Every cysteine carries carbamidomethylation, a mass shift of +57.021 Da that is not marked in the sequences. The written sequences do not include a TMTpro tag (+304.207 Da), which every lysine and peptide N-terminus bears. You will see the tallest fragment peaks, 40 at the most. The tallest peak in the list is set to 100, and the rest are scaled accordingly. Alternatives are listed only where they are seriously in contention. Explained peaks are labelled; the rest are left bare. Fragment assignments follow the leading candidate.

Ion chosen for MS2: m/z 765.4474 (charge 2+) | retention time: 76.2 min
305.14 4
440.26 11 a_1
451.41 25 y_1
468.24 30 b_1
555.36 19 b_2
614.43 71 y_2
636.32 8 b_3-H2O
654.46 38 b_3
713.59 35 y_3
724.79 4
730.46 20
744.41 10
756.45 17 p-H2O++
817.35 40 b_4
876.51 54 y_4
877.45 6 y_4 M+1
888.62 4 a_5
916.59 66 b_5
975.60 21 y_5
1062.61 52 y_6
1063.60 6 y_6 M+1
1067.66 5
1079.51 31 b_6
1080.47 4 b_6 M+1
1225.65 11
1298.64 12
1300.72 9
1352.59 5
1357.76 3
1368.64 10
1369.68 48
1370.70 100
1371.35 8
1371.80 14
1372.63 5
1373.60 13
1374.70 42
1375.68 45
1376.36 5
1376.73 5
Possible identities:
  YSVYVYK [99%]
Share of listed intensity explained: 59%
Bond coverage: 6 of 6
Order taken from the database: none

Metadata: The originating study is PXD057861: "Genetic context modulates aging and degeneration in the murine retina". Organism of origin: Mus musculus. Recorded for this sample: material: retina; mixed conditions: nine mouse strains at 4, 12 and 18 months, both sexes, plus pooled carrier channel. Cleaved with trypsin. Fragmentation was carried out by CID, with Orbitrap Eclipse as the instrument. MS2 resolution: low (0.5 m/z tolerance).